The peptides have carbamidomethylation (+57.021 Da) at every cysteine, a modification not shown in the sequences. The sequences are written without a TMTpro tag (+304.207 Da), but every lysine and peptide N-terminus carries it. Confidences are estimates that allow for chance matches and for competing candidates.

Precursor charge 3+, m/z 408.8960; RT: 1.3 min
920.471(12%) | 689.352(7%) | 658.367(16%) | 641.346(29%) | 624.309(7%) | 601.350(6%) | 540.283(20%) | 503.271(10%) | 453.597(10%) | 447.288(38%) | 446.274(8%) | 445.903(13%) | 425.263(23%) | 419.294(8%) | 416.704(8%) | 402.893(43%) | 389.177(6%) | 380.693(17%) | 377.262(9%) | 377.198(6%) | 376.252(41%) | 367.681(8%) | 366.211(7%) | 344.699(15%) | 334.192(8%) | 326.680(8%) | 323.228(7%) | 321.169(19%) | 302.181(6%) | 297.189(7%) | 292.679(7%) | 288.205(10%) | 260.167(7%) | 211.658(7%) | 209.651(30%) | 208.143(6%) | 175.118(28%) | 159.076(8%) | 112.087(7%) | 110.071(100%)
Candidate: AAHTDHLR
Posterior probability: 0.99
PTMs: only the fixed ones
Mass error: -2.8 ppm
Explained intensity: 65%
Bond coverage: 7 of 7
From protein: MICOS complex subunit MIC60 (IMMT, Q16891)
Position in protein: 488-495
Taxon: Homo sapiens
Measured neutral mass: 1223.666 Da
Specificity: one end was not made by the enzyme
Peak annotations: y1 175.118, y2 288.205, y3 425.263, y4 540.283, y5 641.346, y5 2+ 321.169, b1 376.252, b2 447.288, b3 2+ 292.679, y5-NH3 624.309, y6-H2O 2+ 380.693, y7-NH3 2+ 416.704, b4-H2O 2+ 334.192, a2 419.294, p-H2O 3+ 402.893, immonium H 110.071, immonium R-NH3 112.087

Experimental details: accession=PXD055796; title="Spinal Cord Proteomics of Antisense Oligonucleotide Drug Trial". Sample species: Homo sapiens. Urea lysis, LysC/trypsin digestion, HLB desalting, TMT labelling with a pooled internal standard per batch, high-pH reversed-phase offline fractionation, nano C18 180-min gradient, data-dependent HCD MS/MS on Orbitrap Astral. The proteins were cleaved with trypsin. MS instrument: Orbitrap Astral | fragmentation: HCD.